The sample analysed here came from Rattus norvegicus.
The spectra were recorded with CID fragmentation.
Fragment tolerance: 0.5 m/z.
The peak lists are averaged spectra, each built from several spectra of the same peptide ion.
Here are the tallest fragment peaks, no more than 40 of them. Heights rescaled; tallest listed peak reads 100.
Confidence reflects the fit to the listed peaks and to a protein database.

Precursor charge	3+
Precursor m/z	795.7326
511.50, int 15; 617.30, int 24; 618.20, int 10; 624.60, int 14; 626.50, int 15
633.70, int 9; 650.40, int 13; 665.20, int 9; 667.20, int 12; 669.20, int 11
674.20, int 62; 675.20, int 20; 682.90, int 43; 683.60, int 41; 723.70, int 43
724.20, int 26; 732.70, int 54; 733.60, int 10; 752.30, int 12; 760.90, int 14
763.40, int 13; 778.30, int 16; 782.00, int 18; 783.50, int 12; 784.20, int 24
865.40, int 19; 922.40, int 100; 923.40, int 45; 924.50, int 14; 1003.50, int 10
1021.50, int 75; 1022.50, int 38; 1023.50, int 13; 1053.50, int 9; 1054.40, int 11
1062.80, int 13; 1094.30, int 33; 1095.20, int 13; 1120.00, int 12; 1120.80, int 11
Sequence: VVTIHPGGFQTNIVGSQDSWDK 99%
Modifications: none
Molecular formula: C106H161N29O34
Calculated mass: 2384.1761 Da
Bond coverage: 9 of 21
From protein: Estradiol 17-beta-dehydrogenase 2 (Hsd17b2, Q62730)
Protein positions: 258-279
Stretches of unproven order: T3-N12, D18-W20
Ion assignments: 511.50 = y9(2+), 617.30 = b12-H2O(2+), 626.50 = b12(2+), 650.40 = y5, 682.90 = b13(2+), 732.70 = b14(2+), 760.90 = b15(2+), 778.30 = y6, 865.40 = y7, 922.40 = y8, 923.40 = y8+i, 1003.50 = y9-H2O, 1021.50 = y9, 1022.50 = y9+i, 1053.50 = b20-H2O(2+), 1062.80 = b20(2+), 1094.30 = y20(2+), 1120.00 = b21(2+)